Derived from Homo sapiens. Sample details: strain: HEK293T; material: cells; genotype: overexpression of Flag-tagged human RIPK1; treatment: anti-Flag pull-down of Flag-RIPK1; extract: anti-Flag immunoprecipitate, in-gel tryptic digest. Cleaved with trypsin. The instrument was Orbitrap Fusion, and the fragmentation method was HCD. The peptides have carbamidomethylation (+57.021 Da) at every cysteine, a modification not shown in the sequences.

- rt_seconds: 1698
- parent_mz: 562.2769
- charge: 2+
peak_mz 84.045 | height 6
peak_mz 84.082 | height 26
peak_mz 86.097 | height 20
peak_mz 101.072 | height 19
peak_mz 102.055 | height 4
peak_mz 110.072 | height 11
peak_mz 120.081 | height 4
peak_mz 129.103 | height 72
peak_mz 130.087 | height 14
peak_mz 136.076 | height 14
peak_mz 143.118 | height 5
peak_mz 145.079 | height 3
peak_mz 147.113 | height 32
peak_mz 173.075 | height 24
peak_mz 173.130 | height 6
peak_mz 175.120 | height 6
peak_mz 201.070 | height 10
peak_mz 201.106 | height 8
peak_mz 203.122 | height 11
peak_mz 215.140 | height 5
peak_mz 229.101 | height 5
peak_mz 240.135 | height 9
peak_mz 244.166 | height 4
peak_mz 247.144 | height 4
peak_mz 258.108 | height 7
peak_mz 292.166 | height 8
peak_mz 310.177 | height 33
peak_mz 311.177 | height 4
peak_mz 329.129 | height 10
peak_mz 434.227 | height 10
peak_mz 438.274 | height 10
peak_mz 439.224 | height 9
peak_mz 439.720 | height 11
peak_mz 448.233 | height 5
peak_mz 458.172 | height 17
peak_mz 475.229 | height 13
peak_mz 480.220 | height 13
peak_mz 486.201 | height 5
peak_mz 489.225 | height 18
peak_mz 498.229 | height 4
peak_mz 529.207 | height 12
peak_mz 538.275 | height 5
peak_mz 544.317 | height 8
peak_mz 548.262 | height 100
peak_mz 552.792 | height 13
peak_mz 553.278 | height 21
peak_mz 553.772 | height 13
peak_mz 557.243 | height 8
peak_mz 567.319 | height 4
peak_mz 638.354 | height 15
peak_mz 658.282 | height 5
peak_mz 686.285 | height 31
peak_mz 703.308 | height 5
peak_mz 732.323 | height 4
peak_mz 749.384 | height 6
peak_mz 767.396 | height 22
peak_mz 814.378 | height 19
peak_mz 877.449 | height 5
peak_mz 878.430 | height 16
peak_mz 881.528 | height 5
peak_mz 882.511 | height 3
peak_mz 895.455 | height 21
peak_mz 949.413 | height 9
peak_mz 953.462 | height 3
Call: no confident match